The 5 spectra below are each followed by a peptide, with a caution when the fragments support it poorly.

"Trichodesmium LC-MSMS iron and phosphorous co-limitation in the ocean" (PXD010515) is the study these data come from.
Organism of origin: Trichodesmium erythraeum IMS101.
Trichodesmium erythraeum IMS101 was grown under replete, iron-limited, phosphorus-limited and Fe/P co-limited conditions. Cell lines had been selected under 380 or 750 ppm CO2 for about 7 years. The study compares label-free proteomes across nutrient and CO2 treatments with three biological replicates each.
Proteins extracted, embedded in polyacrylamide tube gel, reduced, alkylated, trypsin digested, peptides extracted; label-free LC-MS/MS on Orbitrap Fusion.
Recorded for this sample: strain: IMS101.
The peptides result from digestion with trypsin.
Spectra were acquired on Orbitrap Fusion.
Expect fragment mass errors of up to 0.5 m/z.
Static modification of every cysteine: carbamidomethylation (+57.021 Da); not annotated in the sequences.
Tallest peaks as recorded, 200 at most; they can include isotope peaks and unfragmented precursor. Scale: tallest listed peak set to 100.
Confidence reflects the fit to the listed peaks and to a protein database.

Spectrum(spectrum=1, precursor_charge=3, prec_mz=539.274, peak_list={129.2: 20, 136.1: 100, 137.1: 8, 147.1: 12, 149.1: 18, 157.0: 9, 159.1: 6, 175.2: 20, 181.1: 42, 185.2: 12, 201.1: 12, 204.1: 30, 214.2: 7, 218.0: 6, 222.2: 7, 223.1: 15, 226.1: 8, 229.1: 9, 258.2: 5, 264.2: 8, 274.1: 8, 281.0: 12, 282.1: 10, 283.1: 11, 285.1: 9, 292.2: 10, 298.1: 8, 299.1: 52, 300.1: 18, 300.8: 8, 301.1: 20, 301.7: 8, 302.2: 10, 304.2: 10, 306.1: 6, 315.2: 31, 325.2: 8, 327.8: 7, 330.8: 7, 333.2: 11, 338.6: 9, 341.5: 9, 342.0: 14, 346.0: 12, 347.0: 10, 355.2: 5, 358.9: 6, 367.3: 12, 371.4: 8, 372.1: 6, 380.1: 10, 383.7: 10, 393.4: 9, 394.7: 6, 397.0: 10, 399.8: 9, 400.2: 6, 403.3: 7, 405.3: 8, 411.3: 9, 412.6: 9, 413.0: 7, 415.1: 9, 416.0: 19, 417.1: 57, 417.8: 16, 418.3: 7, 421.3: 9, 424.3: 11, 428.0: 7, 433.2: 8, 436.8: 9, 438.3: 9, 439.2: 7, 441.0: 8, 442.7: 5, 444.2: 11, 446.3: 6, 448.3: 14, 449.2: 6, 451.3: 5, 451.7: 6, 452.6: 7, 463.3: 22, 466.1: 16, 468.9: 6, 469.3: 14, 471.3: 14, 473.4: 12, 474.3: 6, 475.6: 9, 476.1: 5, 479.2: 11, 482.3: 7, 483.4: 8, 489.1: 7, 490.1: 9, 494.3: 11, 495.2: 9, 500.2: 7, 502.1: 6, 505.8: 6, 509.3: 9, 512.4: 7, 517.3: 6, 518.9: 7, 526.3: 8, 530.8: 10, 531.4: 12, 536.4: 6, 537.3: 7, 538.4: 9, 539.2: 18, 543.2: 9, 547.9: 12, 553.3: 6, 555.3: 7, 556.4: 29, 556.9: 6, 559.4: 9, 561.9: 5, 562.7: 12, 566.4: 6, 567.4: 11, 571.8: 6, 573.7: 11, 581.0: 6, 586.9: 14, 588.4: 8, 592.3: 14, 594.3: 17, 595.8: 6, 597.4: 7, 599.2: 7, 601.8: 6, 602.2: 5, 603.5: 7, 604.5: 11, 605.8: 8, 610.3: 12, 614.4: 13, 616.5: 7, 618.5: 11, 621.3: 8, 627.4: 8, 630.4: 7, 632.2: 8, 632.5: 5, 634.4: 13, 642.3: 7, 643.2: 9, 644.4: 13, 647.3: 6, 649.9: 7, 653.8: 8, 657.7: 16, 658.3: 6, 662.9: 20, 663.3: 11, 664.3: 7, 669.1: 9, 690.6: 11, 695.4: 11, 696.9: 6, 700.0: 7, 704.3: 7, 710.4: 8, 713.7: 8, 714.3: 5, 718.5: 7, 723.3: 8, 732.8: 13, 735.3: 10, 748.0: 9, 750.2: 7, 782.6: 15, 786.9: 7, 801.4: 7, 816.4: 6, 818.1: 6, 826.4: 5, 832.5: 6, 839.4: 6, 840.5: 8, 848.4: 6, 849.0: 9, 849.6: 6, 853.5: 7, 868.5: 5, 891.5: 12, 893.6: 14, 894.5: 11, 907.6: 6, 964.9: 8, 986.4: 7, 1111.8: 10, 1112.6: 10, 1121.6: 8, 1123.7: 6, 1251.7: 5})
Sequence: YQGGVN(deam)AGHTVVVEGK 0.80; else something unlisted 0.20
Annotation: 136.1 = Imm-Y | 147.1 = y1 | 204.1 = y2 | 264.2 = a2 | 274.1 = b2-H2O | 292.2 = b2 | 333.2 = y3 | 463.3 = y9(2+) | 531.4 = y5 | 543.2 = b11(2+) | 556.4 = y11(2+) | 605.8 = y12(2+) | 630.4 = y6 | 634.4 = y13(2+) | 662.9 = y14(2+) | 735.3 = b15(2+) | 868.5 = y8 | 986.4 = b10

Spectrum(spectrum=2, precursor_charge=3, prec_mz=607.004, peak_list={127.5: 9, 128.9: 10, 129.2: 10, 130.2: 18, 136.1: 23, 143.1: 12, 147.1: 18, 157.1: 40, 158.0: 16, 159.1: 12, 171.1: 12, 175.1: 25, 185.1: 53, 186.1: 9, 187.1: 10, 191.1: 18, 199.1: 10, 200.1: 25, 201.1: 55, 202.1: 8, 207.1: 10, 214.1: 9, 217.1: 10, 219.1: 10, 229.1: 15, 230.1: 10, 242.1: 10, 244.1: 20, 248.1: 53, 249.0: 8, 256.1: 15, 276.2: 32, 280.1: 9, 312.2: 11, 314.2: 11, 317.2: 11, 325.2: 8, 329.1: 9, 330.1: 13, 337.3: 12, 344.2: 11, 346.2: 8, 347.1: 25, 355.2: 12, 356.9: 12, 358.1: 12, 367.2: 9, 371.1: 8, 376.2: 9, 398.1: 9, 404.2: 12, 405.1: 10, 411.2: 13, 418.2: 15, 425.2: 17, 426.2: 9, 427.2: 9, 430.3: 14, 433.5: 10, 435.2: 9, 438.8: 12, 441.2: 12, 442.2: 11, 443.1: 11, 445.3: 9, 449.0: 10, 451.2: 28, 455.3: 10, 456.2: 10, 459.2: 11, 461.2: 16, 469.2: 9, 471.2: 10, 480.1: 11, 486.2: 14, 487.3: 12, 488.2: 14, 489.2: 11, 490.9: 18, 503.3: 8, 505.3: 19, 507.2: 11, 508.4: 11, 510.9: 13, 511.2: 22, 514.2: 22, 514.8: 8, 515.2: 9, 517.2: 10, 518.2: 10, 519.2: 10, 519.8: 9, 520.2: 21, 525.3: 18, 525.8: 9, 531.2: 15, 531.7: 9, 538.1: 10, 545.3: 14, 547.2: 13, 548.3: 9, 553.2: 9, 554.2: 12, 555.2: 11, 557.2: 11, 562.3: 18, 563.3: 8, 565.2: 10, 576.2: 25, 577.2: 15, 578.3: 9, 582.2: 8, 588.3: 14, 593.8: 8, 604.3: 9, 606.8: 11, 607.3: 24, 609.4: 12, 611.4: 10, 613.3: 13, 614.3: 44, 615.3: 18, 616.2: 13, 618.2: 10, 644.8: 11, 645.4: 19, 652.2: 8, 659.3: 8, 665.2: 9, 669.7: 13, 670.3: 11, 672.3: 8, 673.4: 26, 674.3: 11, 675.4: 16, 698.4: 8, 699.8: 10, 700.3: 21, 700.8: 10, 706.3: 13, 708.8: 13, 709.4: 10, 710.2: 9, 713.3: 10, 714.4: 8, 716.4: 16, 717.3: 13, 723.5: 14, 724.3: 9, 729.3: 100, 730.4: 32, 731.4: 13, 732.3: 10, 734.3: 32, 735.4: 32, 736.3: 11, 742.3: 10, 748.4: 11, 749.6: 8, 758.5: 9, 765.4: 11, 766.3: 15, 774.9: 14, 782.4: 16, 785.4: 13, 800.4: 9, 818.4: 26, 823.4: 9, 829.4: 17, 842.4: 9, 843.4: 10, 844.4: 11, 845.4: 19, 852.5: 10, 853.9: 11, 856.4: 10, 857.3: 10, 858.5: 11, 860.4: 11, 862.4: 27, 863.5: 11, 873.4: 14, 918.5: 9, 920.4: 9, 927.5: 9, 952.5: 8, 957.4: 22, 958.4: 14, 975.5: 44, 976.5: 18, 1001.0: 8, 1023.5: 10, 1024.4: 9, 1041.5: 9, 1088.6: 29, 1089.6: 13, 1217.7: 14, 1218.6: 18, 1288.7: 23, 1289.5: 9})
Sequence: RNFLVTLMLSQGVPML 0.55; else RNFLVTMLLSQGVPML 0.35
Annotation under the best match: 418.2 = b3 | 459.2 = y4 | 531.2 = b4 | 588.3 = b10(2+) | 731.4 = y7 or b6 | 975.5 = y9 or b8 | 1088.6 = y10 or b9 | 1288.7 = y12 | 1289.5 = y12 M+1

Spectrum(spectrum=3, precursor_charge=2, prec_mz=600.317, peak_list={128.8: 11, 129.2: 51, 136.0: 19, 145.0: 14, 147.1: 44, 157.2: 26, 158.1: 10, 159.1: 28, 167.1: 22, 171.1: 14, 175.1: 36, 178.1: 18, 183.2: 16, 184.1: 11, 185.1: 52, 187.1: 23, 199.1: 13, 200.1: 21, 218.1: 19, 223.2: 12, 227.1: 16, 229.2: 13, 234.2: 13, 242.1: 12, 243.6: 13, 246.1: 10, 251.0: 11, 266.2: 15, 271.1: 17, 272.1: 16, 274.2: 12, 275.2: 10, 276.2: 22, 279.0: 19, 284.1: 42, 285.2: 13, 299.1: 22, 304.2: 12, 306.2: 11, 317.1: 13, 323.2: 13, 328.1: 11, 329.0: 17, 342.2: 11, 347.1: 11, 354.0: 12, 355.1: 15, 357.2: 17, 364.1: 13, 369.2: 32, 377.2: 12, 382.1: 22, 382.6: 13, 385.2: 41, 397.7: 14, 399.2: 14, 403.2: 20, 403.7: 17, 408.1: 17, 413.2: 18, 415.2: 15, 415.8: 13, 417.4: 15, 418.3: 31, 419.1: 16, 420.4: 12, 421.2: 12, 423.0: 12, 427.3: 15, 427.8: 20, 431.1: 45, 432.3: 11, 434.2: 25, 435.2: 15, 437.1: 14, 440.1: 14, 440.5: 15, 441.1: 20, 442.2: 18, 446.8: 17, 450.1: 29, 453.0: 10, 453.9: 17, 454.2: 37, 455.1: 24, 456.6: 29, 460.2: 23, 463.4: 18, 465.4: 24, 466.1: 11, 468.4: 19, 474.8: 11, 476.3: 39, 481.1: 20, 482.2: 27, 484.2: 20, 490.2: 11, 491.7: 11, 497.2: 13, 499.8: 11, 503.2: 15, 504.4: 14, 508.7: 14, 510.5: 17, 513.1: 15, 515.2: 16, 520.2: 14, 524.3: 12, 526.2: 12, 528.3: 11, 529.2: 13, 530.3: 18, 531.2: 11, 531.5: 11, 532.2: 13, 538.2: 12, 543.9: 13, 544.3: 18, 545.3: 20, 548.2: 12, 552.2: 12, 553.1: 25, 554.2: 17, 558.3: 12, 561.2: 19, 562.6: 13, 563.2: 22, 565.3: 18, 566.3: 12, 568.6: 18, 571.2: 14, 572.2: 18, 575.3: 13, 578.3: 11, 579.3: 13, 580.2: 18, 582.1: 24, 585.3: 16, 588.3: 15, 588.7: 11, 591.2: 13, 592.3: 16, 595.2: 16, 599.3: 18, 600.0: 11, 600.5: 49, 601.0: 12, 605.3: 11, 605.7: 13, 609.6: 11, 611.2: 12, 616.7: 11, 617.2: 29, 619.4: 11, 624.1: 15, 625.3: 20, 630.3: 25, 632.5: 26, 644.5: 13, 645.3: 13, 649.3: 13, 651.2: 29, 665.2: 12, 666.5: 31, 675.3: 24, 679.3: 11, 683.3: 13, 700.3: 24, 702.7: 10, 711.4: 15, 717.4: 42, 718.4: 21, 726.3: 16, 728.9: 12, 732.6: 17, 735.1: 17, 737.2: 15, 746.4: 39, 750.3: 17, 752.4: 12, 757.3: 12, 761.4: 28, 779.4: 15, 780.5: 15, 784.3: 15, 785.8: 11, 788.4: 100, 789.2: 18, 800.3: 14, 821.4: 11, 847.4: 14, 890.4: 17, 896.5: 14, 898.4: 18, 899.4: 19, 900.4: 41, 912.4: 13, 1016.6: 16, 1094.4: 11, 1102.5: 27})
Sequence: PSVQAGIEAAEK 0.99
Annotation: 147.1 = y1 | 167.1 = b2-H2O | 185.1 = b2 | 276.2 = y2 | 284.1 = b3 | 347.1 = y3 | 418.3 = y4 | 717.4 = y7 | 718.4 = y7 M+1 | 788.4 = y8 | 789.2 = y8 M+1 | 1102.5 = y11

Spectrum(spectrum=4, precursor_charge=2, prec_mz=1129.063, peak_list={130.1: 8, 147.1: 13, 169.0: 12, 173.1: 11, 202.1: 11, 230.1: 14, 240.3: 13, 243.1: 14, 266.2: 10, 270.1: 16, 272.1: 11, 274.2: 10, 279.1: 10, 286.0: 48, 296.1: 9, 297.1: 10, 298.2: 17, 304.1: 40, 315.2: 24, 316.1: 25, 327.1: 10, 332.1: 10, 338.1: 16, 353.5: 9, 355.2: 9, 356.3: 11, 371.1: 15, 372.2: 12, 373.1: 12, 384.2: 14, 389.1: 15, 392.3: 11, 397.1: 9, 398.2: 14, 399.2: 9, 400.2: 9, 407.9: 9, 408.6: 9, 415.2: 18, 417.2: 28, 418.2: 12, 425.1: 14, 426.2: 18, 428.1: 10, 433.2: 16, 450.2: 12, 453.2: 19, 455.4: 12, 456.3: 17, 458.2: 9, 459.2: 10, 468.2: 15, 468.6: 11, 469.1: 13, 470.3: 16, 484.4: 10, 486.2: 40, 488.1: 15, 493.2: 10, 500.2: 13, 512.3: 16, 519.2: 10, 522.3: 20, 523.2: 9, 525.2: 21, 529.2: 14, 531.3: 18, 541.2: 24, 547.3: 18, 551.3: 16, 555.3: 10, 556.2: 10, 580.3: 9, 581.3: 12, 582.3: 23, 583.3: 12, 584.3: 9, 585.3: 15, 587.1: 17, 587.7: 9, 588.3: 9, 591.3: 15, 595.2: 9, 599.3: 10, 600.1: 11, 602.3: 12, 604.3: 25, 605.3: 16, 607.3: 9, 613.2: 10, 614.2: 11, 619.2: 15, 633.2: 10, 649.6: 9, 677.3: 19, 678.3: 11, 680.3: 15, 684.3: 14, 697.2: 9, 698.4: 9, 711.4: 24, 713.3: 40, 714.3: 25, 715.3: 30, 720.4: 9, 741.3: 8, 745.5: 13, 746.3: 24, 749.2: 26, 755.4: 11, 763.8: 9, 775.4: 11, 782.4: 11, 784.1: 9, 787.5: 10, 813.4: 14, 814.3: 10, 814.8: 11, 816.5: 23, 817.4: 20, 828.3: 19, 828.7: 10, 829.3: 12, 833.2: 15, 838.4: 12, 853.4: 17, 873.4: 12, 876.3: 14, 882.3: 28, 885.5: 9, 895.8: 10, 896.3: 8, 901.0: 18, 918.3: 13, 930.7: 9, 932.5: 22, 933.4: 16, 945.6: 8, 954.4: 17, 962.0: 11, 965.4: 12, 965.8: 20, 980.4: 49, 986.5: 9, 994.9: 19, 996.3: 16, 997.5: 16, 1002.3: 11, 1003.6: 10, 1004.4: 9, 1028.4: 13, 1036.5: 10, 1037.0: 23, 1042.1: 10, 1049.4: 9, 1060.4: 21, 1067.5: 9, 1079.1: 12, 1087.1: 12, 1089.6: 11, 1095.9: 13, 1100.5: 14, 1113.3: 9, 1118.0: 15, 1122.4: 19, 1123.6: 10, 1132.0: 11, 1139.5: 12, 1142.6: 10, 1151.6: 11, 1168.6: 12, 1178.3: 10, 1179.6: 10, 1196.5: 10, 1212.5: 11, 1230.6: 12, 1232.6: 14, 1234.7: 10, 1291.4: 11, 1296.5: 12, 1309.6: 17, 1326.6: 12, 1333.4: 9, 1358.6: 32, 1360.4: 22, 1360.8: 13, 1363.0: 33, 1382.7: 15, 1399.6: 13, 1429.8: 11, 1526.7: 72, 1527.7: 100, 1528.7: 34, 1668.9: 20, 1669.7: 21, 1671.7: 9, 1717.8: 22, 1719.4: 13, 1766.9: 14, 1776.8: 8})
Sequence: SSEINSLPAPTTGADAVDEAIAK 0.80; else something unlisted 0.20
Annotation: 147.1 = y1 | 286.0 = b3-H2O | 304.1 = b3 | 417.2 = b4 | 531.3 = b5 or y5 | 713.3 = b7-H2O | 715.3 = y15(2+) | 745.5 = y7 | 816.5 = y8 | 1309.6 = b14-NH3 | 1326.6 = b14 | 1358.6 = y14 | 1526.7 = y16

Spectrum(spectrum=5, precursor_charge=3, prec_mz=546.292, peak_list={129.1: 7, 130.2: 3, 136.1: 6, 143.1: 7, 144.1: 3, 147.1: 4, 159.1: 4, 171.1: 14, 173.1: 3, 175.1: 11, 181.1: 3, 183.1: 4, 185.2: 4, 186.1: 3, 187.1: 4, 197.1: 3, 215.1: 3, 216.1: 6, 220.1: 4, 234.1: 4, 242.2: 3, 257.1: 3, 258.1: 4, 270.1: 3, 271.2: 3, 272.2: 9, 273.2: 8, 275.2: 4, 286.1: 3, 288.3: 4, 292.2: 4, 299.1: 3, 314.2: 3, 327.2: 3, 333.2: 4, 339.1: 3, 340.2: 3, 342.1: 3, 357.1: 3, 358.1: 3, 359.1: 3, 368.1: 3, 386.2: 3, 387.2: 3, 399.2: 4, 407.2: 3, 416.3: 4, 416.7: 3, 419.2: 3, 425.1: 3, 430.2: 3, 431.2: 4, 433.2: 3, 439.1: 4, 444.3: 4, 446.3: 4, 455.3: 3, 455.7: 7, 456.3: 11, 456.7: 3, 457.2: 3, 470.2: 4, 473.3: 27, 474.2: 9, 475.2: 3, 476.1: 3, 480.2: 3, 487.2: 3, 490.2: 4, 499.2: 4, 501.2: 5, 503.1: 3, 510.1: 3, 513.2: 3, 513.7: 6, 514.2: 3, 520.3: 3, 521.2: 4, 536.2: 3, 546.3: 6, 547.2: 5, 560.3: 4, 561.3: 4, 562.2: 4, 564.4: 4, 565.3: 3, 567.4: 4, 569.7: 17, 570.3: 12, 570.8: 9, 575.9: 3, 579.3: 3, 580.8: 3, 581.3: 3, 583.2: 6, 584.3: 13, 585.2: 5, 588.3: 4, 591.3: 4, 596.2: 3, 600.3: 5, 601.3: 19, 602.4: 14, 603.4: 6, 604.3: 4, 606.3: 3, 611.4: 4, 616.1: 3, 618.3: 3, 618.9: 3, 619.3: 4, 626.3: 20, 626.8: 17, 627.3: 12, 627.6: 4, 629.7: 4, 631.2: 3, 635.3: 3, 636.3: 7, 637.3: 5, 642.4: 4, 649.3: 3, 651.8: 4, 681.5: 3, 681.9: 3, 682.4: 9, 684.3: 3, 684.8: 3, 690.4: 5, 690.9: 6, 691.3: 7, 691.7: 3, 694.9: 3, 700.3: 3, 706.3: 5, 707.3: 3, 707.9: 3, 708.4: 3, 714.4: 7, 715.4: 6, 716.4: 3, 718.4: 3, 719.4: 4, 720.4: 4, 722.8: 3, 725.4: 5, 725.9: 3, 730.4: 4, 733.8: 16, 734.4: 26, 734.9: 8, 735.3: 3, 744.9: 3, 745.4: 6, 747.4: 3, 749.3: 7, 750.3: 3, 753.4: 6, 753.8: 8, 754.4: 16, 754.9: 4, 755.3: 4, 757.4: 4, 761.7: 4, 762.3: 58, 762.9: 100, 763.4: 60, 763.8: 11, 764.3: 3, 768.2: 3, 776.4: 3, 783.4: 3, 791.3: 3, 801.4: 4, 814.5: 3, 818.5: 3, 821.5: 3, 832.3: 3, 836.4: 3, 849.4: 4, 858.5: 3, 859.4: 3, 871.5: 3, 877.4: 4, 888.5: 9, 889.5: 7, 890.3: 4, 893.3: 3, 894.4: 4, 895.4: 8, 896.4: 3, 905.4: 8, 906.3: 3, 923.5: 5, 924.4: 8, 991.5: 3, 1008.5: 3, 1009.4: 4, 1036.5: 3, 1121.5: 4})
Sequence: IGSQIIDSSLQGQLR with a sodium ion in place of a proton (+21.982 Da); the site is not settled 0.90
Annotation: 171.1 = b2 | 175.1 = y1 | 386.2 = b4 | 416.3 = y3 | 456.3 = y4-NH3 | 473.3 = y4 | 474.2 = y4 M+1 | 499.2 = b5 | 569.7 = y10(2+) | 584.3 = y5-NH3 | 585.2 = y5-NH3 M+1 | 601.3 = y5 | 626.3 = y11(2+) | 714.4 = y6 | 734.4 = y13(2+) | 749.3 = b7 | 750.3 = b7 M+1 | 762.9 = y14(2+) | 801.4 = y7 | 836.4 = b8 | 888.5 = y8 | 889.5 = y8 M+1 | 923.5 = b9 | 1036.5 = b10